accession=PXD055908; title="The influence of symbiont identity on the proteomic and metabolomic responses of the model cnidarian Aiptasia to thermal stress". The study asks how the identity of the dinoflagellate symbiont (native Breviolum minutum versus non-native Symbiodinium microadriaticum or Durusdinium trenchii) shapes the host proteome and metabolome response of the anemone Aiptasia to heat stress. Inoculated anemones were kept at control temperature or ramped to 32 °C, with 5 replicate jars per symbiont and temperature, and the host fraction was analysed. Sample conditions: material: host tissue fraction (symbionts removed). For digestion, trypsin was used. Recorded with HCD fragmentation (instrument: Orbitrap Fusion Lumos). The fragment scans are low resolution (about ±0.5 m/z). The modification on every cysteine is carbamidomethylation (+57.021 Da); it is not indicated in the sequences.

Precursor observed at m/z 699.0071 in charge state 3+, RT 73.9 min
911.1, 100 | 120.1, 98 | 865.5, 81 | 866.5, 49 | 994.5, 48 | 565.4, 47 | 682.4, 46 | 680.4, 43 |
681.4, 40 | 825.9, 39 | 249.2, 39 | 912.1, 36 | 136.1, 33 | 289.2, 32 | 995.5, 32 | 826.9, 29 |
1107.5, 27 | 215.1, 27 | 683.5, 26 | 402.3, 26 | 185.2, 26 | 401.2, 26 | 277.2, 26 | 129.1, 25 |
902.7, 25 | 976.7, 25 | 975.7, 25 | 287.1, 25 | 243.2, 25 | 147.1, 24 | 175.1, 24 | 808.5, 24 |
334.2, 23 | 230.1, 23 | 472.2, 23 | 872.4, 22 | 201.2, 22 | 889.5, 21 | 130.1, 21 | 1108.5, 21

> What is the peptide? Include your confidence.
DNGINDFLVLEGQDYIGGR
Estimated confidence: high
Alternative assignments: none

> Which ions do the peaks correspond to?
175.1 y1+ | 289.2 y3+ | 402.3 y4+ | 565.4 y5+ | 680.4 y6+ | 808.5 y7+ | 865.5 y8+ | 994.5 y9+ | 1107.5 y10+ | 230.1 b2+ | 287.1 b3+ | 889.5 b8+ | 215.1 y2-NH3+ | 872.4 b8-NH3+ | 120.1 imm. F | 136.1 imm. Y | 866.5 y8+ 13C | 995.5 y9+ 13C | 1108.5 y10+ 13C

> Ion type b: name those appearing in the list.
b2, b3 and b8.

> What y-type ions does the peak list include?
y1, y3, y4, y5, y6, y7, y8, y9 and y10.